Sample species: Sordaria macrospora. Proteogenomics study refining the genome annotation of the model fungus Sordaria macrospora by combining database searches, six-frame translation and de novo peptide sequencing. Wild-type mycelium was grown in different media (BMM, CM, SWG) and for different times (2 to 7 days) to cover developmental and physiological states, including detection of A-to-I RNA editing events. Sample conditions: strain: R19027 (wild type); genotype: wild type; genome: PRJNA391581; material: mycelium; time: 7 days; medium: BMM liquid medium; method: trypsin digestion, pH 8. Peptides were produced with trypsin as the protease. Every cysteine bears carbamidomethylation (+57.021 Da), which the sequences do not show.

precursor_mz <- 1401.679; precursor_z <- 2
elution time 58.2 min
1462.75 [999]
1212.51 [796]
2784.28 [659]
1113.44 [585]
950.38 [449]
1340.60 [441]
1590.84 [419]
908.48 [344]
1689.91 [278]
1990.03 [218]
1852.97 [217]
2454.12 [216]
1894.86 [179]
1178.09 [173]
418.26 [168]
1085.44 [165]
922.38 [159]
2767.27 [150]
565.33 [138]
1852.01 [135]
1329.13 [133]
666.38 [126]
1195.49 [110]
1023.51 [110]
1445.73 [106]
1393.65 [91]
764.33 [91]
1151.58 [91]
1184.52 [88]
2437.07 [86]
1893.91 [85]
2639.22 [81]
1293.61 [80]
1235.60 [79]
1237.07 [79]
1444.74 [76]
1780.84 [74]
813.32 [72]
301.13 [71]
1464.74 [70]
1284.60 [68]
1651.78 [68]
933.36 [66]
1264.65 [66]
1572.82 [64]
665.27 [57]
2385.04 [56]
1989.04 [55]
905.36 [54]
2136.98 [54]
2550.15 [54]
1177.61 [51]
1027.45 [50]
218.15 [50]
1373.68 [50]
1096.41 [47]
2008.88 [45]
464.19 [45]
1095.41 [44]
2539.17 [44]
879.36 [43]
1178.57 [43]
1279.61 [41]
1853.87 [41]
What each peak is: 218.15 -> y2 +AK | 418.26 -> y4 +SL | 565.33 -> y5 +F | 666.38 -> y6 +T | 908.48 -> y8 +NQ | 1023.51 -> y9 +D | 1151.58 -> y10 +Q | 1264.65 -> y11 +L | 1462.75 -> y13 +PT | 1590.84 -> y14 +K | 1689.91 -> y15 +V | 1852.97 -> y16 +Y | 1990.03 -> y17 +H | 813.32 -> b6 | 950.38 -> b7 +H | 1113.44 -> b8 +Y | 1212.51 -> b9 +V | 1340.60 -> b10 +K | 1651.78 -> b13 +PTL | 1894.86 -> b15 +QD | 2136.98 -> b17 +NQ | 1444.74 -> y13-H2O | 1445.73 -> y13-NH3 | 1572.82 -> y14-H2O | 933.36 -> b7-NH3 | 1096.41 -> b8-NH3 | 1195.49 -> b9-NH3 | 1184.52 -> b19-NH3++ | 2454.12 -> b20-H2O | 1284.60 -> b21-NH3++ | 2639.22 -> b22-NH3 | 922.38 -> a7 | 1085.44 -> a8 | 301.13 -> int YH | 464.19 -> int YHY
Match: WFDSNYHYVKPTLQDNQTFSLAK
Estimated confidence: very high, 99%
Modified residues: none
Share of listed intensity explained: 73%
From protein: 5-methyltetrahydropteroyltriglutamate--homocysteine S-methyltransferase (SMACR_05345, A0A8S8ZWH3)
Residues: 116-138
Protein's organism: Sordaria macrospora
Order not shown by the fragments: W1-Y6, P11-T12, N16-Q17, S20-L21, A22-K23